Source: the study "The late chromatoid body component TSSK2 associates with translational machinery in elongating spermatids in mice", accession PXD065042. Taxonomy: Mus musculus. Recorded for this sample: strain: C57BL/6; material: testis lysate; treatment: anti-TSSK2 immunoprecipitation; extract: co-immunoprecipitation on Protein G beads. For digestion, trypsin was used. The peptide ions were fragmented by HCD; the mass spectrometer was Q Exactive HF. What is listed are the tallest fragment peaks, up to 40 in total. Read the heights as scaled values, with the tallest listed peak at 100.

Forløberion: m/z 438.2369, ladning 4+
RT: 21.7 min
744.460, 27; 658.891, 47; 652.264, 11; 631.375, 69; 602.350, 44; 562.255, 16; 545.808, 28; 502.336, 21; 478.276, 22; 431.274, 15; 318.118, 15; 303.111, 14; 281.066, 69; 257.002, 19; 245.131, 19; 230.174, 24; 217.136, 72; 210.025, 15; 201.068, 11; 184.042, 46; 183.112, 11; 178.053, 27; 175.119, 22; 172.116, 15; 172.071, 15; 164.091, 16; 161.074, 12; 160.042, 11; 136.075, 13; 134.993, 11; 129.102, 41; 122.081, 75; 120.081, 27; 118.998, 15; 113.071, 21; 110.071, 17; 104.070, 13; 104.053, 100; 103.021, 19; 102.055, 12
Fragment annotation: imm M = 104.05; imm F = 120.08; y1 = 175.12; b3 = 303.11; y7++ = 431.27; y4 = 478.28; y9++ = 545.81; y10++ = 602.35; y11++ = 658.89
Proposed peptides:
#1 MNGMLLNDRKVFVGR, 99%
Modified residues: none
Calculated mass: 1748.9178 Da
Matched intensity: 29%
Bond coverage: 7 of 14
Neutral mass: 1748.918 Da